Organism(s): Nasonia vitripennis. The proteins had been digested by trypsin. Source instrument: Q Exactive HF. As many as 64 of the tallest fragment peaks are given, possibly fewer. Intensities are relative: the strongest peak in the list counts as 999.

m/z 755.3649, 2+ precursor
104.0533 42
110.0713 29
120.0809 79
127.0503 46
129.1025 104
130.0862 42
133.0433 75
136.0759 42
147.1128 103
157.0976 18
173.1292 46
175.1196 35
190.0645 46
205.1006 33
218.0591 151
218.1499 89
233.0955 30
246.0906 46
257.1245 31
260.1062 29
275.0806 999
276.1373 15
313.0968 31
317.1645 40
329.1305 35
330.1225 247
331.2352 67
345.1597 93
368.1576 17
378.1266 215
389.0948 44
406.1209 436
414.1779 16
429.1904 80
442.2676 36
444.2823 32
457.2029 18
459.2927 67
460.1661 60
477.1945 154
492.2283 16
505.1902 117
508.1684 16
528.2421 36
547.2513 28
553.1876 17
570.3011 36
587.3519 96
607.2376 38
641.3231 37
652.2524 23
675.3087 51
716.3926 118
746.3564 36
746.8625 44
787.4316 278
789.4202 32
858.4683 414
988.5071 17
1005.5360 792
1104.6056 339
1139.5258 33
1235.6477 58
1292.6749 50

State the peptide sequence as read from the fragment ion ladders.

For the precursor at m/z 755.3649 in charge state 2+, the neutral mass is 1508.715 Da.

The y ladder begins at 19.018 (water plus a proton) and is read from the C-terminus:
y1 147.1128: +128.0950 = K
y2 218.1499: +71.0371 = A
y3 331.2352: +113.0853 = L/I
y4 459.2927: +128.0575 = Q
y5 587.3519: +128.0592 = Q
y6 716.3926: +129.0407 = E
y7 787.4316: +71.0390 = A
y8 858.4683: +71.0367 = A
y9 1005.5360: +147.0677 = F
y10 1104.6056: +99.0696 = V
y11 1235.6477: +131.0421 = M
y12 1292.6749: +57.0272 = G
Step from the final y ion to the whole peptide (MH+): 217.05 = perhaps C(+57.02) + G (order unknown)

b fragments, read from the N-terminus, starting with one proton (1.007):
b2 218.0591: +217.0518 = perhaps C(+57.02) + G (order unknown)
b3 275.0806: +57.0215 = G
b4 406.1209: +131.0403 = M
b5 505.1902: +99.0693 = V
b6 652.2524: +147.0622 = F

The steps fix <gap 217.0518>GMVFAAEQQLAK, where a mass stands for residues that they leave open. Any L could be I.

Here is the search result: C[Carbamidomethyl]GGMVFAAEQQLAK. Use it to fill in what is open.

Gap 217.0518 -> C[Carbamidomethyl]G (217.052)
Whole peptide: calculated 1508.712 Da, measured 1508.715.

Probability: 99%
Ion assignments:
  147.11 y1
  218.15 y2
  331.24 y3
  459.29 y4
  587.35 y5
  716.39 y6
  787.43 y7
  858.47 y8
  1005.54 y9
  1104.61 y10
  1235.65 y11
  1292.67 y12
  218.06 b2
  275.08 b3
  406.12 b4
  505.19 b5
  652.25 b6
  129.10 y1-H2O
  130.09 y1-NH3
  442.27 y4-NH3
  988.51 y9-NH3
  133.04 a1
  190.06 a2
  378.13 a4
  477.19 a5
  746.36 p-H2O^2
  246.09 int. GGM
  257.12 int. QQ
  345.16 int. GGMV
  457.20 int. AEQQ
  104.05 imm M
  120.08 imm F
  746.86 p-H2O^2 M+1